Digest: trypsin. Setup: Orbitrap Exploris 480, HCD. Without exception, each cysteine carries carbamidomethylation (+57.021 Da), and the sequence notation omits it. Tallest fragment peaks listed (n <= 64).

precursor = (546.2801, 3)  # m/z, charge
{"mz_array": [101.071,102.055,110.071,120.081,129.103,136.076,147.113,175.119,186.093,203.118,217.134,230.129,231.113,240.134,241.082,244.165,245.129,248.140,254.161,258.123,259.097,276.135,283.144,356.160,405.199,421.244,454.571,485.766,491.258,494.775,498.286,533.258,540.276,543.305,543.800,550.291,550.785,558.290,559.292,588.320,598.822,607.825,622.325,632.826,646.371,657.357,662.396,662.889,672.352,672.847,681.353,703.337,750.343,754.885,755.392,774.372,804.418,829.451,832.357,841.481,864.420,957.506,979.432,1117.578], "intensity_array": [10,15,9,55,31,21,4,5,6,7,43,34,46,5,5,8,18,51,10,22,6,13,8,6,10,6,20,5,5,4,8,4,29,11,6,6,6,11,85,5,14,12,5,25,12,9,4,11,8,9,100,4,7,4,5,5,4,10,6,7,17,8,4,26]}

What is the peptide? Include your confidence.
QFPFPRPPHQKEE
P(correct): 99%

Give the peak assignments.
101.071 a1 | 102.055 imm. E | 110.071 imm. H | 120.081 imm. F | 217.134 internal FP-CO | 245.129 internal FP | 248.140 a2 | 254.161 internal PR | 258.123 b2-H2O | 276.135 b2 | 356.160 b3-NH3 | 405.199 y3 | 454.571 y11^3+ | 498.286 internal PFPR | 533.258 y4 | 540.276 prec-H2O^3+ | 550.291 y9-H2O^2+ | 559.292 y9^2+ | 632.826 y10^2+ | 672.352 b11-NH3^2+ | 681.353 y11^2+ | 750.343 y6-NH3 | 754.885 y12^2+ | 755.392 b6-H2O | 864.420 y7 | 1117.578 y9